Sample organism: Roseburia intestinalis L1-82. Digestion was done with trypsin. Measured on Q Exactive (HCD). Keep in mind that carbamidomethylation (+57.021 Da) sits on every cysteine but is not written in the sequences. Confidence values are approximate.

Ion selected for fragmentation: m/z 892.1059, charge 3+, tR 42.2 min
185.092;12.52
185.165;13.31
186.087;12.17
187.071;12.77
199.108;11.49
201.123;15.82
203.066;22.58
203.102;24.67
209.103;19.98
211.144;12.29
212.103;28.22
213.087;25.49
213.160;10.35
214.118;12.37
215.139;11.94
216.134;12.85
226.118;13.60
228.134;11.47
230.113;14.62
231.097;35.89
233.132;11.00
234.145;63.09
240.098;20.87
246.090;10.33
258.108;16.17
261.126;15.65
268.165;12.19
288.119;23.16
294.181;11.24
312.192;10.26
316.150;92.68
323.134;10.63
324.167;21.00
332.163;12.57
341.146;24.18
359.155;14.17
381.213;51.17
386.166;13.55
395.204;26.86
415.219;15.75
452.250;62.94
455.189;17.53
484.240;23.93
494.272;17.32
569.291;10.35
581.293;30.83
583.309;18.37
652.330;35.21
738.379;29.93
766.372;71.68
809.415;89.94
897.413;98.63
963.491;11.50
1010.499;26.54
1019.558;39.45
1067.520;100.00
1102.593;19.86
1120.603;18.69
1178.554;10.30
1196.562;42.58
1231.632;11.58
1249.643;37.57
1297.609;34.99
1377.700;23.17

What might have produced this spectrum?
  SDIVSVHAPLTEQTEGLMNAEAFSK, probability 99%

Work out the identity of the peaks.
185.165: internal-IV-CO
186.087: internal-NA
187.071: internal-EG
203.066: b2
203.102: internal-TE-CO
209.103: internal-HA
211.144: internal-PL
212.103: internal-QT-H2O
213.087: internal-TE-H2O
213.160: internal-IV
215.139: internal-LT
216.134: y2-H2O
230.113: internal-QT
231.097: internal-TE
234.145: y2
240.098: internal-EQ-H2O
246.090: internal-MN
258.108: internal-EQ
288.119: internal-TEG
294.181: internal-PLT-H2O
312.192: internal-PLT
316.150: b3
324.167: internal-SVH
341.146: internal-TEQ-H2O
359.155: internal-TEQ
381.213: y3
386.166: internal-NAEA
395.204: internal-SVHA
415.219: b4
452.250: y4
484.240: b5-H2O
569.291: internal-PLTEQ
581.293: y5
583.309: b6-H2O
652.330: y6
738.379: b7
766.372: y7
809.415: b8
897.413: y8
1010.499: y9
1019.558: b10
1067.520: y10
1102.593: b11-H2O
1120.603: b11
1178.554: y11-H2O
1196.562: y11
1231.632: b12-H2O
1249.643: b12
1297.609: y12
1377.700: b13

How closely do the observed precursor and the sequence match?
The m/z calculates to 892.1058, so the error is +0.1 ppm.